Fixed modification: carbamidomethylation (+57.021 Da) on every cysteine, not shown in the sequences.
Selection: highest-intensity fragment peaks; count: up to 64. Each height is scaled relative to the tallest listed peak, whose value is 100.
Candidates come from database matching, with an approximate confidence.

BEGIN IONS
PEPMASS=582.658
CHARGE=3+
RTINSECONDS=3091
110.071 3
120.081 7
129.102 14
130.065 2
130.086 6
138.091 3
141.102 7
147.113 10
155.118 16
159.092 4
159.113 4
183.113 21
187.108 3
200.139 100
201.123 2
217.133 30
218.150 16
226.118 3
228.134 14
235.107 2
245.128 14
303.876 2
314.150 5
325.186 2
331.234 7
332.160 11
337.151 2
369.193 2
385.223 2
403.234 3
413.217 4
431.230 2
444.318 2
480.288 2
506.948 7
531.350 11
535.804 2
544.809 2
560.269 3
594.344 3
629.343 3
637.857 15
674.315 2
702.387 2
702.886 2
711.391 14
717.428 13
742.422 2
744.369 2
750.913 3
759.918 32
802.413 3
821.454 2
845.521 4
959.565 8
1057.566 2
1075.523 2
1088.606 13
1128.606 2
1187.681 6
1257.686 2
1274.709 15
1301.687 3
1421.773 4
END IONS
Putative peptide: NLPFSVENKWSLLAK (very strong)
Mods: none
Elemental formula: C82H128N20O22
Monoisotopic mass: 1744.9512 Da
Intensity explained: 83%
Bonds covered: 13 of 14
From protein: Cytochrome c oxidase subunit 7C, mitochondrial (COX7C, P15954)
Location: 26-40
Species: Homo sapiens
Measured neutral mass: 1744.952 Da
Annotation:
120.081	immonium F
129.102	y_1-H2O
130.086	y_1-NH3
147.113	y_1
159.092	immonium W
159.113	SV-CO internal
187.108	SV internal
200.139	a_2
201.123	y_2-NH3
217.133	PF-CO internal
218.150	y_2
228.134	b_2
235.107	FS internal
245.128	PF internal
314.150	PFS-H2O internal
325.186	b_3
331.234	y_3
332.160	PFS internal
431.230	PFSV internal
444.318	y_4
480.288	y_8(2+)
506.948	y_13(3+)
531.350	y_5
535.804	y_9-H2O(2+)
544.809	y_9(2+)
560.269	PFSVE internal
594.344	y_10(2+)
629.343	y_11-NH3(2+)
637.857	y_11(2+)
674.315	PFSVEN internal
702.387	y_12-H2O(2+)
702.886	y_12-NH3(2+)
711.391	y_12(2+)
717.428	y_6
750.913	y_13-H2O(2+)
759.918	y_13(2+)
845.521	y_7
959.565	y_8
1088.606	y_9
1187.681	y_10
1257.686	y_11-NH3
1274.709	y_11
1421.773	y_12

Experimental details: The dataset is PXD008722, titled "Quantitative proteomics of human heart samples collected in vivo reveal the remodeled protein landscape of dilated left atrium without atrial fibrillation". This one is from Homo sapiens. The sample: material: right atrium biopsy; clinical group: mitral valve regurgitation; fraction: 6. Protease used: trypsin. MS2 spectra: HCD, acquired on Q Exactive.